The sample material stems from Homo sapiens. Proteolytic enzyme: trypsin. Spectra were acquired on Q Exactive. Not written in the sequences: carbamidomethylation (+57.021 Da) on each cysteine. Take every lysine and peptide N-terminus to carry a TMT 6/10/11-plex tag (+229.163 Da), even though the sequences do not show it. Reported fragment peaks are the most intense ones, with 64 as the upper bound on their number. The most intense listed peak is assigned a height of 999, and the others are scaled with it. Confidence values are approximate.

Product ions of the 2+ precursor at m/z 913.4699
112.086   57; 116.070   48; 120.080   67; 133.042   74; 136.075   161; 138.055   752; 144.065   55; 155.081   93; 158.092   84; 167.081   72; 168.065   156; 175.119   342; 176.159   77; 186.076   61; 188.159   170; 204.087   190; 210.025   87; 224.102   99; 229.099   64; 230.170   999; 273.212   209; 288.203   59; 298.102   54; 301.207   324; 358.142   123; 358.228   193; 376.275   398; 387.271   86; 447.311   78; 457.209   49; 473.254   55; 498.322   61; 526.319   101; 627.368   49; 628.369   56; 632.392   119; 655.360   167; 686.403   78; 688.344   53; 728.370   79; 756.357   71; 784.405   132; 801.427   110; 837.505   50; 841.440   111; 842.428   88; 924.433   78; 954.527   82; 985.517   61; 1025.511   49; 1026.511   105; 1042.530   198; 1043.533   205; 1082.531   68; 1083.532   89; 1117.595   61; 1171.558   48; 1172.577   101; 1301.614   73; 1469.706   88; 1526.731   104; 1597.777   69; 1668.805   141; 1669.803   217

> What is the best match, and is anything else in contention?
* AGPAEEGPSGPMEVLR, confident

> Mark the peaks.
175.119 -> y1, 288.203 -> y2, 387.271 -> y3, 801.427 -> y7, 985.517 -> y9, 1042.530 -> y10, 301.207 -> b1, 358.228 -> b2, 526.319 -> b4, 655.360 -> b5, 784.405 -> b6, 1025.511 -> b9, 1082.531 -> b10, 158.092 -> y1-NH3, 273.212 -> a1, 498.322 -> a4, 627.368 -> a5, 358.142 -> internal-PME, 457.209 -> internal-PMEV, 112.086 -> immonium R-NH3, 230.170 -> cleaved tag, 1043.533 -> y10 iso1, 1083.532 -> b10 iso1